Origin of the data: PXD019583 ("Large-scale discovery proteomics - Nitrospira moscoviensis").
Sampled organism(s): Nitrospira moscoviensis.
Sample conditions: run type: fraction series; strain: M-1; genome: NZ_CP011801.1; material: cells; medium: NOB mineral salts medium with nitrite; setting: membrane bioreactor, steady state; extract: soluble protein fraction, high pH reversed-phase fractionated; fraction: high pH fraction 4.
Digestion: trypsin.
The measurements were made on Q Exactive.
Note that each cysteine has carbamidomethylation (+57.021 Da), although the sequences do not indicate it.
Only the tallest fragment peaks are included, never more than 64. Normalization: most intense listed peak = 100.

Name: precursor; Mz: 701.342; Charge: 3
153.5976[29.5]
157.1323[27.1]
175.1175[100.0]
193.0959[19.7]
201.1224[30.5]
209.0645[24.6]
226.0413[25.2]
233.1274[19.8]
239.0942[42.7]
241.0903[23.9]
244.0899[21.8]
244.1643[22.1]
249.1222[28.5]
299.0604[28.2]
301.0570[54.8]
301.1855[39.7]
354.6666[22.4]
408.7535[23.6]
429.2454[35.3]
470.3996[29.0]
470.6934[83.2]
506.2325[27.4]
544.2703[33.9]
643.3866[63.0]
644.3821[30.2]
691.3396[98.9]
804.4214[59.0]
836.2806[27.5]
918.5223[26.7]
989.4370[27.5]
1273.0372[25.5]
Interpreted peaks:
m/z 244.1643: y2 +PK
m/z 301.1855: y3 +G
m/z 429.2454: y5 +GA
m/z 544.2703: y6 +D
m/z 691.3396: y7 +F
m/z 804.4214: y8 +I
m/z 470.6934: b8-H2O²⁺
m/z 249.1222: a2
m/z 244.0899: int(DGA)
Rank 1: EFKDAHDDVQLIFDGAGPK
Confidence: fairly confident, 90%
Modifications: none
Molecular formula: C94H140N24O31
Monoisotopic mass: 2101.0116 Da
Matched intensity: 37%
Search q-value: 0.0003
From protein: DsrE family protein (NITMOv2_4227, A0A0K2GI45)
Residues: 30-48
Taxon: Nitrospira moscoviensis
Precursor neutral mass: 2101.004 Da
Residues whose order the peaks leave open: E1-L11, G15-A16, P18-K19